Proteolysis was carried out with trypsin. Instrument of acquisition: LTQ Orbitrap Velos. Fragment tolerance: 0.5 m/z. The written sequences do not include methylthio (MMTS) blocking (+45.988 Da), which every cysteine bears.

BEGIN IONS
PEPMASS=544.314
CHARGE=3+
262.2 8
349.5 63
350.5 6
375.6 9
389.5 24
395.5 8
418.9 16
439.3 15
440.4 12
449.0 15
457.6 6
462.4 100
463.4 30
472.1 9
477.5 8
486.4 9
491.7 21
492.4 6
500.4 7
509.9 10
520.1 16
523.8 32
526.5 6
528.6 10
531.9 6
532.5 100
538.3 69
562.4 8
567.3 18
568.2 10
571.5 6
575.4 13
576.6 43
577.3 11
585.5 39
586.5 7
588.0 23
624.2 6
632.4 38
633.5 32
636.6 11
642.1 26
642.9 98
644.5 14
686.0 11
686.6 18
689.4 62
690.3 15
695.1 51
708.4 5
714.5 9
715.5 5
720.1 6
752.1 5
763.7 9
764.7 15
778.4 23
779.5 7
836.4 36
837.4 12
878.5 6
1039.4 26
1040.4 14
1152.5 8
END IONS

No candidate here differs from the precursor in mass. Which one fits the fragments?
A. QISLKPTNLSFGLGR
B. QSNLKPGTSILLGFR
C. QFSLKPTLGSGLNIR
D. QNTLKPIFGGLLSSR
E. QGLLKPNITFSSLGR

Answer: D
For the b and y ions, the match counts are 4 for A, 5 for B, 2 for C, 19 for D and 2 for E.

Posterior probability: 0.99
Peaks accounted for:
- y2, 262.2
- y3, 349.5
- y4, 462.4
- y5, 575.4
- y6, 632.4
- y7, 689.4
- y8, 836.4
- y8++, 418.9
- y10++, 523.8
- y11++, 588.0
- y12++, 644.5
- y13++, 695.1
- y14++, 752.1
- b8++, 472.1
- b9++, 500.4
- b12++, 642.1
- b4-H2O, 439.3
- b7-H2O++, 389.5
- b10-H2O++, 520.1
- b11-H2O++, 576.6
- b14-H2O++, 720.1
- b5 or b11++, 585.5
- y3 isotope, 350.5
- y4 isotope, 463.4
- y7 isotope, 690.3
- y8 isotope, 837.4